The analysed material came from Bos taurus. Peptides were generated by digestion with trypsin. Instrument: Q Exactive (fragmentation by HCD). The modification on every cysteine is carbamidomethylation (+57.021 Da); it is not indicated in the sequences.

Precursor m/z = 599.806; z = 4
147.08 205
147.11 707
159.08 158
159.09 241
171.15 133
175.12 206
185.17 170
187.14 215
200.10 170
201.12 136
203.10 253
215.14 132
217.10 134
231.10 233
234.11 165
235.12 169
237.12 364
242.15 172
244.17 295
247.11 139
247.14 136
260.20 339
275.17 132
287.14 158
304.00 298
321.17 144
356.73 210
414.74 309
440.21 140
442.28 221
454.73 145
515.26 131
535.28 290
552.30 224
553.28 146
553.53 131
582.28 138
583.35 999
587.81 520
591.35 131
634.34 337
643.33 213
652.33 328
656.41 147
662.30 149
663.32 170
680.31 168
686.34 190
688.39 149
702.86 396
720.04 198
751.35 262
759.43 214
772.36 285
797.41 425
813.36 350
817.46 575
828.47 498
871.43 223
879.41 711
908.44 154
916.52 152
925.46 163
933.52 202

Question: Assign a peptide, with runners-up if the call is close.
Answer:
1. APHWTSAQLTEASAQPHPPEIK - very strong, 99%

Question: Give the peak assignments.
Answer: 147.11: y1 | 159.09: imm. W | 260.20: y2 | 287.14: int. SAQ | 440.21: b8++ | 552.30: y10++ | 583.35: y5 | 587.81: y11++ | 643.33: y12-H2O++ | 652.33: y12++ | 662.30: b6-H2O | 680.31: b6 | 702.86: y13++ | 751.35: b7 | 817.46: y7 | 879.41: b8

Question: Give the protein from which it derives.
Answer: Microtubule-associated protein (MAP2, F1MEW3), residues 11 to 32.

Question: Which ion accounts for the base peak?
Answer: m/z 583.35, ion y5, the last 5 residues (PPEIK), charge 1+.